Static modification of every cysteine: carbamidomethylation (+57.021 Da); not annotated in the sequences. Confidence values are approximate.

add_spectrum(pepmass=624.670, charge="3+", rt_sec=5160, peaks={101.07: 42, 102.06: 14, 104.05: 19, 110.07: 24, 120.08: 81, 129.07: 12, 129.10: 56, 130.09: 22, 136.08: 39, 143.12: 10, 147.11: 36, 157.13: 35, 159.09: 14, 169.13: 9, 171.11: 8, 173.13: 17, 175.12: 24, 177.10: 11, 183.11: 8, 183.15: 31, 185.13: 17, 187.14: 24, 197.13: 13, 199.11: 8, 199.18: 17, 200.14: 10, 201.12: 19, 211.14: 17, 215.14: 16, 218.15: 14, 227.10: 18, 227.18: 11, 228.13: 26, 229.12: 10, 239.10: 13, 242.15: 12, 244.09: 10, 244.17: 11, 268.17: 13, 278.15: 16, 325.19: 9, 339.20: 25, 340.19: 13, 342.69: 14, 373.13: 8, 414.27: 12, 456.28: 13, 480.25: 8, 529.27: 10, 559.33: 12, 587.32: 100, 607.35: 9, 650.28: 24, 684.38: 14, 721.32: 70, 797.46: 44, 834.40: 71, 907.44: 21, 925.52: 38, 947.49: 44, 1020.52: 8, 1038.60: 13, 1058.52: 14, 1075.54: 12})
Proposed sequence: KIDVMPIQILANEEMK
Estimated confidence: 0.99
Other candidates: none
Molecular formula: C82H142N20O25S2; Explained intensity: 65%; Backbone bonds with an ion: 10 of 15; Protein: Adhesion G protein-coupled receptor F5 (ADGRF5, Q8IZF2); Residues: 364-379; Residues whose order the peaks leave open: K1-V4, N12-E14
Fragment assignments: 147.11 y1; 278.15 y2; 650.28 y5; 721.32 y6; 834.40 y7; 947.49 y8; 1075.54 y9; 456.28 b4; 587.32 b5; 684.38 b6; 342.69 b6(2+); 797.46 b7; 925.52 b8; 1038.60 b9; 129.10 y1-H2O; 130.09 y1-NH3; 1058.52 y9-NH3; 529.27 y9-H2O(2+); 339.20 b3-H2O; 340.19 b3-NH3; 559.33 a5; 157.13 int LA-CO; 183.15 int PI-CO; 185.13 int LA; 199.18 int IL-CO; 201.12 int ID-CO; 211.14 int PI; 227.18 int IL; 229.12 int ID; 242.15 int IQ; 244.09 int NE; 373.13 int NEE; 101.07 immonium Q; 102.06 immonium E; 104.05 immonium M

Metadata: In terms of species, the sample is from Homo sapiens. Peptides were generated by digestion with trypsin. Fragmentation = HCD.